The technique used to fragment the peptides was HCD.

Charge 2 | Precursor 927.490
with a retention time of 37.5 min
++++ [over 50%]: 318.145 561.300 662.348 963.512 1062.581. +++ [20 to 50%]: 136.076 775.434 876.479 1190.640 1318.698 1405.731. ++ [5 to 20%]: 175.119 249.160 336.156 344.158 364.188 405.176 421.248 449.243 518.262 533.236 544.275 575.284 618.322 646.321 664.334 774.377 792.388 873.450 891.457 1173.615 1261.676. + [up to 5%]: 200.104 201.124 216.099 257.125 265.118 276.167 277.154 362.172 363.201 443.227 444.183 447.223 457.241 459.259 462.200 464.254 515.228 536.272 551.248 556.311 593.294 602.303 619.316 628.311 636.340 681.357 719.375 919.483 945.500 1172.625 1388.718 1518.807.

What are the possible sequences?
ATYLSGAQVSTITPTSTR
Estimated confidence: 99%

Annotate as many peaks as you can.
136.076 (immonium Y) | 175.119 (y1) | 200.104 (int AQ) | 201.124 (int LS) | 216.099 (int SGA) | 249.160 (int YL-CO) | 257.125 (int GAQ) | 265.118 (int TY) | 276.167 (y2) | 277.154 (int YL) | 318.145 (b3-H2O) | 336.156 (b3) | 344.158 (int SGAQ) | 363.201 (y3) | 364.188 (int YLS) | 421.248 (a4) | 447.223 (y4-NH3) | 449.243 (b4) | 518.262 (b5-H2O) | 536.272 (b5) | 544.275 (y5-NH3) | 561.300 (y5) | 575.284 (b6-H2O) | 593.294 (b6) | 636.340 (a7) | 646.321 (b7-H2O) | 662.348 (y6) | 664.334 (b7) | 774.377 (b8-H2O) | 775.434 (y7) | 792.388 (b8) | 873.450 (b9-H2O) | 876.479 (y8) | 891.457 (b9) | 945.500 (y9-H2O) | 963.512 (y9) | 1062.581 (y10) | 1172.625 (y11-H2O) | 1173.615 (y11-NH3) | 1190.640 (y11) | 1261.676 (y12) | 1318.698 (y13) | 1405.731 (y14) | 1518.807 (y15)

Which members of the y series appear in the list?
y1, y2, y3, y5, y6, y7, y8, y9, y10, y11, y12, y13, y14 and y15.